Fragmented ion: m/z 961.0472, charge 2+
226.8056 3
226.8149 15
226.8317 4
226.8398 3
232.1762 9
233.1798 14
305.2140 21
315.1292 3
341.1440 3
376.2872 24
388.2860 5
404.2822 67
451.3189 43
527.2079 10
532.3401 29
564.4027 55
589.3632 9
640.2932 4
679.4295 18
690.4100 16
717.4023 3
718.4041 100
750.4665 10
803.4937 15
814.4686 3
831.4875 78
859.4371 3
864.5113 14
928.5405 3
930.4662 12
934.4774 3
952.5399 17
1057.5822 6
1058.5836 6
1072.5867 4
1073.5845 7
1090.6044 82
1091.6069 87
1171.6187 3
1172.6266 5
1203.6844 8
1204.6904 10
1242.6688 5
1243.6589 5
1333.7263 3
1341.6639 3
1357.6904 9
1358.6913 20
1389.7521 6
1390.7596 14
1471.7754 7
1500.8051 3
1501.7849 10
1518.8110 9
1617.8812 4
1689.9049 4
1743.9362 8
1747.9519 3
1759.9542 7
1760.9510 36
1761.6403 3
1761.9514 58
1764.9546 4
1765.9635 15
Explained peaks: 451.3189 [y(1) +K(+304.21)]; 564.4027 [y(2) +L]; 679.4295 [y(3) +D]; 750.4665 [y(4) +A]; 864.5113 [y(5) +N]; 1090.6044 [y(7) +PE]; 1203.6844 [y(8) +I]; 1389.7521 [y(10) +GE]; 404.2822 [b(1) +(+304.21)-V]; 532.3401 [b(2) +Q]; 589.3632 [b(3) +G]; 718.4041 [b(4) +E]; 831.4875 [b(5) +I]; 928.5405 [b(6) +P]; 1057.5822 [b(7) +E]; 1171.6187 [b(8) +N]; 1242.6688 [b(9) +A]; 1357.6904 [b(10) +D]; 1072.5867 [y(7)-H2O]; 1073.5845 [y(7)-NH3]; 814.4686 [b(5)-NH3]; 376.2872 [a(1)]; 690.4100 [a(4)]; 803.4937 [a(5)]; 952.5399 [parent-NH3^2]; 315.1292 [internal QGE]; 341.1440 [internal PEN]; 527.2079 [internal PENAD]; 640.2932 [internal PENADL]; 305.2140 [cleaved tag]; 1058.5836 [b(7) isotope]; 1091.6069 [y(7) isotope]; 1172.6266 [b(8) isotope]; 1204.6904 [y(8) isotope]
Likeliest peptide: (+304.21)-VQGEIPENADLK(+304.21)
Posterior probability: 99%
Other contenders: -
Mods: a TMTpro tag on the N-terminus and a TMTpro tag on K12; Calculated monoisotopic mass: 1920.0813 Da; Intensity explained: 73%; Bonds covered: 11 of 11; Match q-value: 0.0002; Observed mass: 1920.080 Da; Residues the ladder does not order: none

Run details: The digestion used trypsin. Measurements were performed with Orbitrap Fusion Lumos as the instrument.